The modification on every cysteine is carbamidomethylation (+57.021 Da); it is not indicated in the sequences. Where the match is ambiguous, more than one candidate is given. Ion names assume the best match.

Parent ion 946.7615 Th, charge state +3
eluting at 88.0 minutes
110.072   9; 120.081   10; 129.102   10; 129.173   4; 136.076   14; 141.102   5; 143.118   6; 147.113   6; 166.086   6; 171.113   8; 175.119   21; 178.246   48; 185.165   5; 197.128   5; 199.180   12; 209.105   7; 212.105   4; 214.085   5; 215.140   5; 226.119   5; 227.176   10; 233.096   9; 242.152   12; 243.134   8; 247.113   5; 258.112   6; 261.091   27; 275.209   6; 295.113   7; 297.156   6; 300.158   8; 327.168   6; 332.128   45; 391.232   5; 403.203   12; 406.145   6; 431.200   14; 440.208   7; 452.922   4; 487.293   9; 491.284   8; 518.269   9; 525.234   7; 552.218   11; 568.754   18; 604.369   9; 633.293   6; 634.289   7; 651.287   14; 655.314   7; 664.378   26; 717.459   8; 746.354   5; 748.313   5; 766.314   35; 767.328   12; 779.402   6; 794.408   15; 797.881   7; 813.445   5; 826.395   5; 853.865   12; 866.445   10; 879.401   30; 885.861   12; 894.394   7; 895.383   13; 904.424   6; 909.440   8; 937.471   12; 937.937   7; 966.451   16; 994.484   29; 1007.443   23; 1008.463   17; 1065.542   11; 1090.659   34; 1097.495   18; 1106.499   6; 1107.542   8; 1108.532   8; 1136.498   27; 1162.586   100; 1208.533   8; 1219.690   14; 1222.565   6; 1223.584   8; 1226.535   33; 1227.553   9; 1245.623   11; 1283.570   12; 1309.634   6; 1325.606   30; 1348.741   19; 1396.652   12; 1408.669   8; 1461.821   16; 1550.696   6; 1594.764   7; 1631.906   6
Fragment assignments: [(175.119, "y1 +R"), (664.378, "y6"), (779.402, "y7 +D"), (866.445, "y8 +S"), (937.471, "y9 +A"), (994.484, "y10 +G"), (1065.542, "y11 +A"), (1162.586, "y12 +P"), (1309.634, "y13 +M[+15.9949]"), (655.314, "y13²⁺"), (1408.669, "y14 +V"), (209.105, "b2 +HA"), (552.218, "b5 +DNN"), (651.287, "b6 +V"), (766.314, "b7 +D"), (879.401, "b8 +I"), (440.208, "b8²⁺"), (1007.443, "b9 +Q"), (1136.498, "b10 +E"), (568.754, "b10²⁺"), (1283.570, "b11 +F"), (1245.623, "y13-CH4SO"), (748.313, "b7-H2O"), (431.200, "b8-H2O²⁺"), (633.293, "b11-H2O²⁺"), (226.119, "int PAG"), (297.156, "int PAGA"), (110.072, "H immonium"), (120.081, "F immonium")]
Top hit: HADNNVDIQEFM[+15.9949]VM[+15.9949]PAGASDFASALR
Match confidence: 90%
Molecular formula: C120H184N34O42S2 | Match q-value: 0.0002 | Neutral mass: 2837.263 Da | Order not shown by the fragments: H1-A2, D3-N5, F21-L25

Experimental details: The sample originates from Moorella thermoacetica ATCC 39073. The sample: strain: ATCC 39073. The proteins had been digested by trypsin. Instrument and fragmentation method: Orbitrap Fusion Lumos, HCD.